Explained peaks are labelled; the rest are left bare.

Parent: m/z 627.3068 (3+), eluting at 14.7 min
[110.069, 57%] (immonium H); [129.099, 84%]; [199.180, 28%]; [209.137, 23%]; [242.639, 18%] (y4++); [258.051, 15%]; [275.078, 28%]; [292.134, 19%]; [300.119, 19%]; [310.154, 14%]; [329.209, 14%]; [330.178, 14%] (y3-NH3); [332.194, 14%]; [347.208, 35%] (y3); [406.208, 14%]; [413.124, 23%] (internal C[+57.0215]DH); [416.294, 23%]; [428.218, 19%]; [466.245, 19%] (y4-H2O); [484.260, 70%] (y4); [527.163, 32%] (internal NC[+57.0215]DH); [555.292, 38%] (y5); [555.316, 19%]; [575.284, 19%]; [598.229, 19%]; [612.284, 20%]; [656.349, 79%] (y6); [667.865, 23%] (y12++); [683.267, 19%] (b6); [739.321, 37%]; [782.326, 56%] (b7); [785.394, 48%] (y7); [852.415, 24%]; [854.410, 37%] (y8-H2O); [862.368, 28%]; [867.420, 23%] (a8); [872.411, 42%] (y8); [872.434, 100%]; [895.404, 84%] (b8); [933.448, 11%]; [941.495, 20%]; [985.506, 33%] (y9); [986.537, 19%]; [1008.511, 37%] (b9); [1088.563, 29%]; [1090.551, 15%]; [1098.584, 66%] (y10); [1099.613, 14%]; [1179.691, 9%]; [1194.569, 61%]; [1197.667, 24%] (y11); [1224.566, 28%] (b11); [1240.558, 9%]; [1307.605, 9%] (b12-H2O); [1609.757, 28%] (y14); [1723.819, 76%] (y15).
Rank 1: GVNC[+57.0215]DHVLISETAHTAR (0.99)
Calculated mass: 1878.9006 Da | Matched intensity: 57% | Cleavages seen: 12 of 16 | Measured neutral mass: 1878.899 Da

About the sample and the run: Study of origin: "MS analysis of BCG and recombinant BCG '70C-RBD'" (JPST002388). Sample details: organism: Mycobacterium bovis BCG; medium: Sauton medium; extract: SDS-PAGE gel band, in-gel trypsin digest. Enzyme: trypsin. Acquisition instrument: TripleTOF 5600.